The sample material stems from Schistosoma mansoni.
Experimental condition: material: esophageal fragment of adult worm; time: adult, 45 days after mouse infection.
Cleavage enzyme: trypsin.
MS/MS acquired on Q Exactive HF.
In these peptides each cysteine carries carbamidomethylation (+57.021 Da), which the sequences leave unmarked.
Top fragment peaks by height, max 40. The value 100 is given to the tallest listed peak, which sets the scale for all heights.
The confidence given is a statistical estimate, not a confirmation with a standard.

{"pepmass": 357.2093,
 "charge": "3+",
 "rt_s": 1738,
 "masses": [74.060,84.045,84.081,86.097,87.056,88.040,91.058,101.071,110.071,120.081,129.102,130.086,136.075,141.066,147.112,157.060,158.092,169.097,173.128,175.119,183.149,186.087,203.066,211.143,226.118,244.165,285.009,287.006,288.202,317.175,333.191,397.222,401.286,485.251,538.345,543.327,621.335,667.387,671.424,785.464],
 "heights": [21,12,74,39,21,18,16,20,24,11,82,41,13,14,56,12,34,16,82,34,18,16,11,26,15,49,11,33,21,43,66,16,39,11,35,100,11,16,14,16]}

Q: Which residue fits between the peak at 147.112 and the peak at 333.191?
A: The observed gap, 186.079, agrees with the residue mass of tryptophan (W), 186.079.

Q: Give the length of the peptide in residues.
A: Residues: 9.

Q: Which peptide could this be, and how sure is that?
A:
* VNANKPIWK, 99%

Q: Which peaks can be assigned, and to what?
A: 74.06 is y1(2+); 84.08 is imm K-NH3; 86.10 is imm L/I; 87.06 is imm N; 129.10 is y1-H2O; 130.09 is y1-NH3; 147.11 is y1; 333.19 is y2; 397.22 is internal-PIW; 543.33 is y4; 671.42 is y5; 785.46 is y6

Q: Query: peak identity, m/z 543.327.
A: The peak at m/z 543.327 belongs to y4, i.e. the last 4 residues (PIWK), charge 1+.

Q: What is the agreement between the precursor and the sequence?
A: theoretical_mz=357.2099; error=-1.8 ppm.